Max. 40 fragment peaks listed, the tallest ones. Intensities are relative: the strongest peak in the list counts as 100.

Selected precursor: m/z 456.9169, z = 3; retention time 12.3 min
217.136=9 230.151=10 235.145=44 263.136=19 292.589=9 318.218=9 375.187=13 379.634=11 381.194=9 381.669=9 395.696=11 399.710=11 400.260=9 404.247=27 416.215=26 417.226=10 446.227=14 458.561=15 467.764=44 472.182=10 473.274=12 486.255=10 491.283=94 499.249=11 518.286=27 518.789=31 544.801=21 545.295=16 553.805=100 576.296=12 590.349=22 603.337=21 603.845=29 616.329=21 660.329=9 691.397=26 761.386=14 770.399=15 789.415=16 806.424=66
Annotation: 230.151 -> int TK, 235.145 -> a(2), 263.136 -> b(2), 375.187 -> int TVSS, 381.194 -> b(7)-H2O 2+, 404.247 -> y(4), 416.215 -> int ATKD, 446.227 -> int TKDT, 467.764 -> y(9) 2+, 473.274 -> y(5)-H2O, 491.283 -> y(5), 518.286 -> y(10) 2+, 518.789 -> y(10) 2+ iso1, 544.801 -> y(11)-H2O 2+, 545.295 -> y(11)-NH3 2+, 553.805 -> y(11) 2+, 576.296 -> b(11) 2+, 590.349 -> y(6), 603.337 -> y(12) 2+, 603.845 -> y(12) 2+ iso1, 660.329 -> b(6)-H2O, 691.397 -> y(7), 761.386 -> b(7)-H2O, 806.424 -> y(8)
Candidate: YVATKDTVSSVAK 99%
Elemental formula: C60H101N15O21
Share of listed intensity explained: 79%
Bond coverage: 10 of 12
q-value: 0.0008
Taxon: Cicer arietinum
Measured neutral mass: 1367.729 Da
Specificity: one end was not made by the enzyme

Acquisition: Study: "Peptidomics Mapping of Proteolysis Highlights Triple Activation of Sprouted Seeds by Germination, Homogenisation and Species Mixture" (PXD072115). Recorded on timsTOF Pro.